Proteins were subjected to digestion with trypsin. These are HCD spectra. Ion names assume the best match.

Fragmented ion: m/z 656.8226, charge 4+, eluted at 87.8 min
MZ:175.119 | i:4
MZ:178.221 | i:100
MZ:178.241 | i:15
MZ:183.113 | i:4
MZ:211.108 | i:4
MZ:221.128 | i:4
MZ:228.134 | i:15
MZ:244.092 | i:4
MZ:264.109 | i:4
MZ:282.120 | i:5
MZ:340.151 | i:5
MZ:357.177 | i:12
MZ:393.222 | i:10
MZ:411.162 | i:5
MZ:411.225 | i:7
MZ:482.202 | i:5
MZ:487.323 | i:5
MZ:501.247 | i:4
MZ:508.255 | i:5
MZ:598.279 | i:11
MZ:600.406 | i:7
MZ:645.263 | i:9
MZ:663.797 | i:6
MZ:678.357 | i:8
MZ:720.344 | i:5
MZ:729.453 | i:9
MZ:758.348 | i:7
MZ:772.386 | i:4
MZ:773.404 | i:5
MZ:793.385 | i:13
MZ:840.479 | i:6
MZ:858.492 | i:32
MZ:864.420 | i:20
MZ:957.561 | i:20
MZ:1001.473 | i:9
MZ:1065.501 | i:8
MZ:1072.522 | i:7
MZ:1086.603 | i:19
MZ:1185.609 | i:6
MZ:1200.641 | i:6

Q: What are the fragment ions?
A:
  175.119 y1 +R
  393.222 y3 +AF
  508.255 y4 +D
  678.357 y6 +AV
  793.385 y7 +D
  864.420 y8 +A
  1001.473 y9 +H
  501.247 y9^2
  1072.522 y10 +A
  1185.609 y11 +L
  772.386 y14^2 +NML
  282.120 b3 +SGH
  411.162 b4 +E
  482.202 b5 +A
  645.263 b6 +Y
  758.348 b7 +I
  598.279 b11^2
  663.797 b12^2 +M
  720.344 b13^2 +L
  264.109 b3-H2O

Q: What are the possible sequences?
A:
1) SGHEAYIVSHNMLLAHADAVDAFR (0.99)
Probable second peptide in the scan: LNEVEEINLLK (2+), giving b2 228.134, b3 357.177, y4 487.323, y5 600.406, y6 729.453, y7 858.492, y8 957.561, y9 1086.603, y10 1200.641